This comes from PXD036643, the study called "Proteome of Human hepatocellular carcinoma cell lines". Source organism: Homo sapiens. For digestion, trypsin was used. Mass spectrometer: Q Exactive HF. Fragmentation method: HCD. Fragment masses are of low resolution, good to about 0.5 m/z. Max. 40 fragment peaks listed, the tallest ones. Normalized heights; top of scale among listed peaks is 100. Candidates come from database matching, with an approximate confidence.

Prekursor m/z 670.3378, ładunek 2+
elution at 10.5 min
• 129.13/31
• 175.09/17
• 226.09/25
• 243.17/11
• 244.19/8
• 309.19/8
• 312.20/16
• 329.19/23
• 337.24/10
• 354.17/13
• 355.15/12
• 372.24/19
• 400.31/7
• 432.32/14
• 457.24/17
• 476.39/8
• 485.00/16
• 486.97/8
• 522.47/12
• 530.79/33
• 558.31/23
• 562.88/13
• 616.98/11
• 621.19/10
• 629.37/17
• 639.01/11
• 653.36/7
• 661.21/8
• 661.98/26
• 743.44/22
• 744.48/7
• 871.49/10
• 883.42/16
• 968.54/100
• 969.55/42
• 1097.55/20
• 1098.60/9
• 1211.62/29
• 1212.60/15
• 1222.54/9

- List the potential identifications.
  KNEPQNATGAPGR (secure)

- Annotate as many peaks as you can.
  175.09: y1, 226.09: b2-NH3, 243.17: b2, 312.20: y3-NH3, 329.19: y3, 354.17: b3-H2O, 372.24: b3, 400.31: y4, 457.24: y5, 485.00: y10++, 558.31: y6, 629.37: y7, 661.21: precursor-H2O++, 743.44: y8, 744.48: y8 iso1, 871.49: y9, 883.42: b8, 968.54: y10, 969.55: y10 iso1, 1097.55: y11, 1098.60: y11 iso1, 1211.62: y12, 1212.60: y12 iso1

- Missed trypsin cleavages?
  The missed-cleavage count is 1, with no cut after K1.